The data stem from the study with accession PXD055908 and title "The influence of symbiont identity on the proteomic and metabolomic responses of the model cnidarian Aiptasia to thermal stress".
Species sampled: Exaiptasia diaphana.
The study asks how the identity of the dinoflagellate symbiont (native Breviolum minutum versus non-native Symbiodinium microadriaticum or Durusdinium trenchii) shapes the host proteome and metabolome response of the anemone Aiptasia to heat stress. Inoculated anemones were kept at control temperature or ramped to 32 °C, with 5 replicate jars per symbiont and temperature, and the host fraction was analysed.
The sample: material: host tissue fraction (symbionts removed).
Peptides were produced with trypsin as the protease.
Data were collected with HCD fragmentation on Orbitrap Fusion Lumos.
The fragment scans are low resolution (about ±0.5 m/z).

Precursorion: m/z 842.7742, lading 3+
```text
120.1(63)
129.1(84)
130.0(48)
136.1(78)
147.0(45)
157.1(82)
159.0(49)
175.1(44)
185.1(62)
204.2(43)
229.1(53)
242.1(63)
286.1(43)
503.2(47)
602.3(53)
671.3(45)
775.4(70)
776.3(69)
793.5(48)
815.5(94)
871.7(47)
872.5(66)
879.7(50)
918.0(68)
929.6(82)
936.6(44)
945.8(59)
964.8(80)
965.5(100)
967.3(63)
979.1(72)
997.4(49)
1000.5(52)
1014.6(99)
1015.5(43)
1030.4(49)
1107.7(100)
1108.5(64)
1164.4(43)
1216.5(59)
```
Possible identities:
  ALQGEVADLGDQLGEGGKSVVE[Carbamidomethyl]LGK (0.85)
Elemental formula: C107H180N30O40 | Precursor error: +1.4 ppm | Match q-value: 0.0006 | Observed mass: 2525.301 Da
Peak annotations: 1107.7 [y22^2+]; 1014.6 [y20^2+]; 815.5 [y16^2+]; 129.1 [y1-H2O]; 929.6 [y18^2+]; 157.1 [a2]; 964.8 [y19^2+]; 185.1 [b2]; 1216.5 [y12]; 602.3 [y5]; 1030.4 [y10]; 871.7 [y17^2+]; 503.2 [y4]; 147.0 [y1]; 204.2 [y2]